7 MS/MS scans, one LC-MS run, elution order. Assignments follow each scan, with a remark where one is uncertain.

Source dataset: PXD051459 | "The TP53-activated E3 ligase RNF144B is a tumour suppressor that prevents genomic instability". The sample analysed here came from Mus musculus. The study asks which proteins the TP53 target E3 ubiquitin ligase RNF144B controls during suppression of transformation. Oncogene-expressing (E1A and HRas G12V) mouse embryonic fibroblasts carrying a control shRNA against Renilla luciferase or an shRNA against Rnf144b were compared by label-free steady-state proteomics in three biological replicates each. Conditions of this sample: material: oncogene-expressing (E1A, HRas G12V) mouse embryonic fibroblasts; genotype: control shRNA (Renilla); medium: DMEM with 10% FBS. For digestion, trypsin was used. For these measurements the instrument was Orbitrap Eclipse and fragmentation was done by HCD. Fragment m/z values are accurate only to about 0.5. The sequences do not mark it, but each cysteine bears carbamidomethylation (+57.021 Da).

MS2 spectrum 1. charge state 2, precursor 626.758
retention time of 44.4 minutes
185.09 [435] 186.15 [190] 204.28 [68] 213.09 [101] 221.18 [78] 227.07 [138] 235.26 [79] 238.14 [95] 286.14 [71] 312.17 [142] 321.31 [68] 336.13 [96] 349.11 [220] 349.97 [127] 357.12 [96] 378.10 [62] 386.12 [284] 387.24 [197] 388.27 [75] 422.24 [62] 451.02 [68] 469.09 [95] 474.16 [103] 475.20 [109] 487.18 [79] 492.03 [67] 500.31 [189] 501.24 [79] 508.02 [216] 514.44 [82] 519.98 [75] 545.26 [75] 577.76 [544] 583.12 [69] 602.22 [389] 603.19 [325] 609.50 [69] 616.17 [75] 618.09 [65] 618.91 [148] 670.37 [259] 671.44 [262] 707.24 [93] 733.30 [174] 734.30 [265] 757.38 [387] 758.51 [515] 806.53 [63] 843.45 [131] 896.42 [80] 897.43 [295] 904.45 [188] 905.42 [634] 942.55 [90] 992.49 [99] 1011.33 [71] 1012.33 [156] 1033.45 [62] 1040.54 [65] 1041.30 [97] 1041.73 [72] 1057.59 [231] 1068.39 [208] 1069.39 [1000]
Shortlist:
* ALGDYMGASCHA 0.90
Modifications: only the fixed ones; Monoisotopic mass: 1251.5012 Da; Matched intensity: 16%; Cleavages seen: 8 of 11; Protein match: Eukaryotic initiation factor 4A-I (Eif4a1, P60843)
Assignments: b2 at 185.09, y6 at 602.22, y10 at 1068.39, y7 at 733.30, y2 at 227.07, y4 at 474.16, b4 at 357.12, y8 at 896.42, y5 at 545.26, y9 at 1011.33

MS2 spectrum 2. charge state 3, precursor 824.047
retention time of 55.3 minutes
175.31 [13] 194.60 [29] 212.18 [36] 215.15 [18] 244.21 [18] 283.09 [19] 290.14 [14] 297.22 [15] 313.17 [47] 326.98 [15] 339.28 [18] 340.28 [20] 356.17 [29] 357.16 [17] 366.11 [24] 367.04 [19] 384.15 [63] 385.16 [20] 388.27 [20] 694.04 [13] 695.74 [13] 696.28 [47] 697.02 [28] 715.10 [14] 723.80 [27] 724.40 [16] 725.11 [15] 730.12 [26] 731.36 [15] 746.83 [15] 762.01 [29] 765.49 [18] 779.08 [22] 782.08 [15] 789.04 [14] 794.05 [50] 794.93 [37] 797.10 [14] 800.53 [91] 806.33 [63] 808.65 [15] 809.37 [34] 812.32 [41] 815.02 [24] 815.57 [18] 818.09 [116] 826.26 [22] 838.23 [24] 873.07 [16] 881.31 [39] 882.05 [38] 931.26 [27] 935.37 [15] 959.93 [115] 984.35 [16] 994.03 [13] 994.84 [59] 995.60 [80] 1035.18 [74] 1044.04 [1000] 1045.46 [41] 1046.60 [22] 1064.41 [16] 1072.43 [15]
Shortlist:
* HGSGSGQSPGHGQRGSGSGQSPSYGR isolated at M+1 0.25
* ITTCNGEQMQSREPSSPYTQR 0.10
Another sequence also explains some of the peaks.
Assignments (top candidate): y7 at 794.05, b2 at 194.60

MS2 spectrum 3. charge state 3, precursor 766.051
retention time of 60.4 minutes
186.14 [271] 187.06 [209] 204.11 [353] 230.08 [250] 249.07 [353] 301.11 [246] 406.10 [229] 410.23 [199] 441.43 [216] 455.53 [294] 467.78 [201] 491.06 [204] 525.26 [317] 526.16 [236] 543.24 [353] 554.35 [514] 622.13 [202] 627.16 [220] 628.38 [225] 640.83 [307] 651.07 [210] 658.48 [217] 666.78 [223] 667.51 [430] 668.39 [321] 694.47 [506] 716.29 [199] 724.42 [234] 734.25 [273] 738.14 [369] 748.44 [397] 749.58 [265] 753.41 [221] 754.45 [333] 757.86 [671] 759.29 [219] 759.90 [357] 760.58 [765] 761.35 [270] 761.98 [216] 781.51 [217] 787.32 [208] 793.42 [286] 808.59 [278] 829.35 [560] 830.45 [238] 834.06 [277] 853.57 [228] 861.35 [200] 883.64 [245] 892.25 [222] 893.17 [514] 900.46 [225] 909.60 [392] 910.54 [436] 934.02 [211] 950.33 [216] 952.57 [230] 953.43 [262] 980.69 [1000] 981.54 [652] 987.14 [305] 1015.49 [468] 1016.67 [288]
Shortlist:
* RGGGLLIGGQAWNWASQHGSDK isolated at M+1 0.99
Modifications: none; Monoisotopic mass: 2294.1305 Da; Matched intensity: 41%; Cleavages seen: 11 of 21; Protein match: TRPM8 channel-associated factor 2 (Tcaf2, Q921K8)
Assignments: b11 at 980.69, y13^2+ at 757.86, b11 isotope at 981.54, y8 at 829.35, b6 at 554.35, y9 at 1015.49, b7 at 667.51, b10 at 909.60, precursor-H2O^3+ at 759.90, y5 at 543.24, b13^2+ at 640.83, b10^2+ at 455.53, y9 isotope at 1016.67, b14^2+ at 734.25, a2 at 186.14, y8 isotope at 830.45, b8 at 724.42, y4 at 406.10, b9 at 781.51, y11^2+ at 658.48, b5 at 441.43, b11^2+ at 491.06

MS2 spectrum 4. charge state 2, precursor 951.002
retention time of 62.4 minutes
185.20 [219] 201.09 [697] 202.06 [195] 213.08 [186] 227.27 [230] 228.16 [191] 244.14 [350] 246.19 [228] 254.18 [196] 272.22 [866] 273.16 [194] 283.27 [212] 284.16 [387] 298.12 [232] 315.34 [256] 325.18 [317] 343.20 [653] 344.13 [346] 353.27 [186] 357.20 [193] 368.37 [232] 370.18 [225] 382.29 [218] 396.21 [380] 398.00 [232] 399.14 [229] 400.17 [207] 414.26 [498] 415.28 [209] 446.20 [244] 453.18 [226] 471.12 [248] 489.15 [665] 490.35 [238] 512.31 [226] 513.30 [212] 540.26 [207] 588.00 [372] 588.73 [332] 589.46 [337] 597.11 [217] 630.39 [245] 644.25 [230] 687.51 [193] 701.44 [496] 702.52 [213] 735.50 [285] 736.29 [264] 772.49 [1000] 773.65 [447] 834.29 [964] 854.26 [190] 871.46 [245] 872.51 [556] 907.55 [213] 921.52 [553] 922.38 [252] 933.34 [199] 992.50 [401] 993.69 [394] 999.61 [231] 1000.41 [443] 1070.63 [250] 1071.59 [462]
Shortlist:
* SLAAAGSGTDAQVALVNEVK 0.99
Modifications: none; Monoisotopic mass: 1899.9902 Da; Matched intensity: 42%; Cleavages seen: 12 of 19; Protein match: E3 ubiquitin-protein ligase HUWE1 (Huwe1, Q7TMY8)
Assignments: y7 at 772.49, b3 at 272.22, b2 at 201.09, y4 at 489.15, b4 at 343.20, b5 at 414.26, y6 at 701.44, y7 isotope at 773.65, b5-H2O at 396.21, a3 at 244.14, b4-H2O at 325.18, y10 at 1070.63, y8 at 871.46, y4 isotope at 490.35, y9 at 999.61, y2 at 246.19, b6-H2O at 453.18, y19^2+ at 907.55, y6 isotope at 702.52, b7-H2O at 540.26, b3-H2O at 254.18, y3-H2O at 357.20

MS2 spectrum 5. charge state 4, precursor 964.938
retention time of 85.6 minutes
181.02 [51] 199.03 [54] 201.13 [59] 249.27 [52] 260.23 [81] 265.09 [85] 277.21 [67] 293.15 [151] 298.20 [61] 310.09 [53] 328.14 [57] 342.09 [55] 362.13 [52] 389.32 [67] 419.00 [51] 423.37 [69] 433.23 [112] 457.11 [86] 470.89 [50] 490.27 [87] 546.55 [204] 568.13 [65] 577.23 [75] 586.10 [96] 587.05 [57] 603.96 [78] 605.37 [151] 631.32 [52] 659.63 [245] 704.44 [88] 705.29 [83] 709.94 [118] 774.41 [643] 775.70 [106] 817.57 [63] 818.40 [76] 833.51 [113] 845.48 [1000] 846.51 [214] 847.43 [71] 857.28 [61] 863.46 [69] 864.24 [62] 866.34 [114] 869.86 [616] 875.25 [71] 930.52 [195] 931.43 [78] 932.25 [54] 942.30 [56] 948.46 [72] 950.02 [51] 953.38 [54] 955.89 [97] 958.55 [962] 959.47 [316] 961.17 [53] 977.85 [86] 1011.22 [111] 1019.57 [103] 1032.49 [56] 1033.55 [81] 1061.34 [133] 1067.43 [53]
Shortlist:
* RFEIIN[Deamidated]AIYEPTEEECEWKPDEEDEVSEELK 0.98
Modifications: deamidation on N6; Monoisotopic mass: 3855.7197 Da; Matched intensity: 57%; Cleavages seen: 13 of 30; Protein match: Nucleosome assembly protein 1-like 1 (Nap1l1, P28656)
Assignments: b7 at 845.48, b8 at 958.55, b6 at 774.41, y21^3+ at 869.86, b8 isotope at 959.47, b7 isotope at 846.51, y8-H2O at 930.52, y5 at 605.37, y12^2+ at 709.94, y7 at 833.51, b3 at 433.23, y6 at 704.44, y2 at 260.23, y10^2+ at 603.96, y8 at 948.46, b7^2+ at 423.37, y3 at 389.32

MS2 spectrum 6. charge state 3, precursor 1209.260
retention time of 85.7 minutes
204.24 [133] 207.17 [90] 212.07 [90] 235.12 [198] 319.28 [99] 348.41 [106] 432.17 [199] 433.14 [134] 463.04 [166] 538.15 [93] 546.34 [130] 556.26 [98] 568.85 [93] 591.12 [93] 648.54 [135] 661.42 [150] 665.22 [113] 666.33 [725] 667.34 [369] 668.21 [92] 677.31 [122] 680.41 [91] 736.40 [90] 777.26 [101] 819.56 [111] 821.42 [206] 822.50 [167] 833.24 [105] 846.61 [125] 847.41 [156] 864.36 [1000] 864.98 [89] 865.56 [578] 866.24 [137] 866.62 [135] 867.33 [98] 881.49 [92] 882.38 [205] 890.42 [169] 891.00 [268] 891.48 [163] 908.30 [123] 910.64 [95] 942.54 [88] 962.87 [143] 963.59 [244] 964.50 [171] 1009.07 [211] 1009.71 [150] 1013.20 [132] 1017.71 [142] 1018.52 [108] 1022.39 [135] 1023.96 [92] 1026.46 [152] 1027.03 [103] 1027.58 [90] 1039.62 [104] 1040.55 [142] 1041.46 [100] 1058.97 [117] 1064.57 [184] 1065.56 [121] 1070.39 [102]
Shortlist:
* HDREGLLSMANAGPNTN[Deamidated]GSQFFITTVPTPHLDGK isolated at M+2 0.50
* HDREGLLSMAN[Deamidated]AGPNTNGSQFFITTVPTPHLDGK isolated at M+2 0.25
* HDREGLLSMANAGPN[Deamidated]TNGSQFFITTVPTPHLDGK isolated at M+2 0.10
Protein match: Peptidyl-prolyl cis-trans isomerase D (Ppid, Q9CR16)
Assignments (top candidate): y8 at 864.36, y6 at 666.33, y6 isotope at 667.34, y9 at 963.59, b7 at 821.42, y4 at 432.17, y10 at 1064.57, y9 isotope at 964.50, b17^2+ or b8-H2O at 890.42, y8-NH3 at 847.41, b20^2+ at 1026.46, b19^2+ at 962.87, y2 at 204.24, y10 isotope at 1065.56, y3 at 319.28, b4 at 538.15, b17-H2O^2+ at 881.49

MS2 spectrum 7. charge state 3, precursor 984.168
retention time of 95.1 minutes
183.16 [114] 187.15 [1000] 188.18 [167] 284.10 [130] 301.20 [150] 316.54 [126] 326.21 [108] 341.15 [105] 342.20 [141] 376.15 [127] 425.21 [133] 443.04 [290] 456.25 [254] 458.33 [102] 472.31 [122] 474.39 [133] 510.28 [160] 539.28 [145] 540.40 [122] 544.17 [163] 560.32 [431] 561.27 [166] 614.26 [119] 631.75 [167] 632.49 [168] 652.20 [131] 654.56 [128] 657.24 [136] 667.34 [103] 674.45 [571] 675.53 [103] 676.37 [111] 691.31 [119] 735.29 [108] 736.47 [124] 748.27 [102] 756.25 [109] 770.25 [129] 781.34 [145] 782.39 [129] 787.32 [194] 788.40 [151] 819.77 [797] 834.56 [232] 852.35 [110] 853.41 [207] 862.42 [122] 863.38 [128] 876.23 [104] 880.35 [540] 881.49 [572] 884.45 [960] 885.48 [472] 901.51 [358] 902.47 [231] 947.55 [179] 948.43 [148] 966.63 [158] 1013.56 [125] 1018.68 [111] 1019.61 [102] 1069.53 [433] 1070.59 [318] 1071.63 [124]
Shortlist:
* PIDRGPVVLAEDFLDIMGQPINPQCR 0.99
Modifications: only the fixed ones; Monoisotopic mass: 2949.4841 Da; Matched intensity: 39%; Cleavages seen: 11 of 25; Protein match: V-type proton ATPase subunit B, brain isoform (Atp6v1b2, P62814)
Assignments: y7 at 884.45, b15^2+ at 819.77, y5 at 674.45, y7 isotope at 885.48, y9 at 1069.53, y4 at 560.32, y9 isotope at 1070.59, b8 at 834.56, y6 at 787.32, b9 at 947.55, y4 isotope at 561.27, b5 at 539.28, b9^2+ at 474.39, a2 at 183.16, b10 at 1018.68, b3 at 326.21, y5 isotope at 675.53